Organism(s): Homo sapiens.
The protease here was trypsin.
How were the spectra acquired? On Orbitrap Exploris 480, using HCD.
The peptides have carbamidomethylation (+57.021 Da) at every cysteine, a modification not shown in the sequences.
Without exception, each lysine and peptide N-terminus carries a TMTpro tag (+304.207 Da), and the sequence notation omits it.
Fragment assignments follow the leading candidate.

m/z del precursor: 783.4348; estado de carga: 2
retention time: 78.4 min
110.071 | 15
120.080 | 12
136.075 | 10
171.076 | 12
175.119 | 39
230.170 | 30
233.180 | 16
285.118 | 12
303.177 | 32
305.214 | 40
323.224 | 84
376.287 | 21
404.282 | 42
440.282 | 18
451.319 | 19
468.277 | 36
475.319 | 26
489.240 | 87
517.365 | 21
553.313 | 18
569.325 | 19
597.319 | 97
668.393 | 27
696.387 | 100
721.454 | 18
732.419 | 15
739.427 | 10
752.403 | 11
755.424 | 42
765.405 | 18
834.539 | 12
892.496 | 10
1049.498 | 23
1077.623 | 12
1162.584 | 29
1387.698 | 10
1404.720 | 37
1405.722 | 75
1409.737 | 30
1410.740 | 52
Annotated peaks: 175.119 [y1] | 303.177 [y2] | 489.240 [y4] | 1049.498 [y9] | 1162.584 [y10] | 404.282 [b1] | 517.365 [b2] | 721.454 [b4] | 834.539 [b5] | 1077.623 [b7] | 376.287 [a1] | 120.080 [imm(F)] | 305.214 [tag ion]
Leading candidate: VIFGIQDGEQR, 0.99
Modifications: only the fixed ones | Calculated mass: 1564.8534 Da | Error: +1.1 ppm | Explained intensity: 31% | Protein: Complement C3 (C3, P01024) | Organism: Homo sapiens | Neutral mass: 1564.855 Da | Peptide ends: one end was not made by the enzyme